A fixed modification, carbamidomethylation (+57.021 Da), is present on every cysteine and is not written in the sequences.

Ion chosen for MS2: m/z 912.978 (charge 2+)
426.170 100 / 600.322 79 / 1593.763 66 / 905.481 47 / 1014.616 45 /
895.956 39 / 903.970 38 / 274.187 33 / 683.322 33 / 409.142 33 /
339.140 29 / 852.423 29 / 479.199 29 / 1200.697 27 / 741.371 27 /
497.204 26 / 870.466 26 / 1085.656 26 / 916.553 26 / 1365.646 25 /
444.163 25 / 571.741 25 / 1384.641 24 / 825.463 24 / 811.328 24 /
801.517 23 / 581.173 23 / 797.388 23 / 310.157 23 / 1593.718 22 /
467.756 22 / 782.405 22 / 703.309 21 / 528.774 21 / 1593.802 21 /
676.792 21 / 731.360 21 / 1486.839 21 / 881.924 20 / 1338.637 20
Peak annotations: 1014.616 = y9, 1085.656 = y10 +A, 1200.697 = y11 +D, 339.140 = b3 +SNH, 426.170 = b4 +S, 497.204 = b5 +A, 811.328 = b8 +QDA, 1365.646 = b13, 683.322 = b13^2+, 409.142 = b4-NH3, 479.199 = b5-H2O, 731.360 = b14-NH3^2+, 903.970 = precursor-H2O^2+
Suggested sequence: SNHSAQDAVDNLLLLSK [90%]
Modifications: none | Chemical formula: C77H129N23O28 | Species: Mus musculus | Precursor neutral mass: 1823.941 Da

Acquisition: Material from Mus musculus was analysed. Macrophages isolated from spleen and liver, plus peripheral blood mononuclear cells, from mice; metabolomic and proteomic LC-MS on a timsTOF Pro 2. Recorded for this sample: material: spleen macrophages; health: beta-thalassemia; genotype: Hbbth3/+ (heterozygous beta1/beta2 globin deletion). The digestion used trypsin. Acquired on timsTOF Pro 2.